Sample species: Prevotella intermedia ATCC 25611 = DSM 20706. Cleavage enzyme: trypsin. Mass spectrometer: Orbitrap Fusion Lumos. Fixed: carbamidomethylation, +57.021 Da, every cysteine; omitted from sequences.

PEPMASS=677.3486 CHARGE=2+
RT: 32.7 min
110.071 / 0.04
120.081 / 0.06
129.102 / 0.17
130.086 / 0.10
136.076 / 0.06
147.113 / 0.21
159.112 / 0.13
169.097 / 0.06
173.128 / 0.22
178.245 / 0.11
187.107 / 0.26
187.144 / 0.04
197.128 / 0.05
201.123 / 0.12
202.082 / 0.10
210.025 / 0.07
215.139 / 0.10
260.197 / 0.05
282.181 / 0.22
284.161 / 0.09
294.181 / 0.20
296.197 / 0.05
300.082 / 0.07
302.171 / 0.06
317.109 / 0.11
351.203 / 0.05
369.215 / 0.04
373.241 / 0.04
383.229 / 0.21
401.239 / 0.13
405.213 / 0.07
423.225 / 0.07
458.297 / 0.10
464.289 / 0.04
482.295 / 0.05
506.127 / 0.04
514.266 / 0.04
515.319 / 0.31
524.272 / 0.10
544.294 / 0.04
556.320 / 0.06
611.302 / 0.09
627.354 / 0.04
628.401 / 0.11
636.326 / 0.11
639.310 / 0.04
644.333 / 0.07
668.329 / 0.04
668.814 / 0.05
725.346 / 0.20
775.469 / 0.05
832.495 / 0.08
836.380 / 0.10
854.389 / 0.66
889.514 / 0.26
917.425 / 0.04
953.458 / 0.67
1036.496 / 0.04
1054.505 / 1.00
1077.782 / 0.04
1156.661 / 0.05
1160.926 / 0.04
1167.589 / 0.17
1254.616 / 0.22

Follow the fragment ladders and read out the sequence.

Precursor: m/z 677.3486; charge: 2+; neutral mass: 1352.683 Da.

y ladder (C-terminus first), start = water + proton (19.018):
y1 147.113: +128.095 = K
y2 294.181: +147.068 = F
y3 423.225: +129.044 = E
y4 524.272: +101.047 = T
y5 611.302: +87.030 = S
y6 725.346: +114.044 = N
y7 854.389: +129.043 = E
y8 953.458: +99.069 = V
y9 1054.505: +101.047 = T
y10 1167.589: +113.084 = L/I
y11 1254.616: +87.027 = S
MH+ - last y ion: 99.07 = V

We read the b series from the N-terminus, starting from a proton (1.007):
b2 187.107: +186.100 = possibly S + V
b4 401.239: +214.132 = possibly L/I + T

Result: VSITVENSTEFK, 1352.682 Da (calculated). Note that the steps do not separate L from I.

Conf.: confident
Ions assigned: y1 147.11; y2 294.18; y3 423.23; y4 524.27; y5 611.30; y6 725.35; y7 854.39; y8 953.46; y9 1054.51; y10 1167.59; y11 1254.62; b2 187.11; b4 401.24; y1-H2O 129.10; y1-NH3 130.09; y3-H2O 405.21; y7-H2O 836.38; y9-H2O 1036.50; b2-H2O 169.10; b3-H2O 282.18; b4-H2O 383.23; b5-H2O 482.30; a2 159.11; internal SI-CO 173.13; internal IT-CO 187.14; internal IT-H2O 197.13; internal SI 201.12; internal NS 202.08; internal IT 215.14; internal SIT-H2O 284.16; internal SIT 302.17; imm F 120.08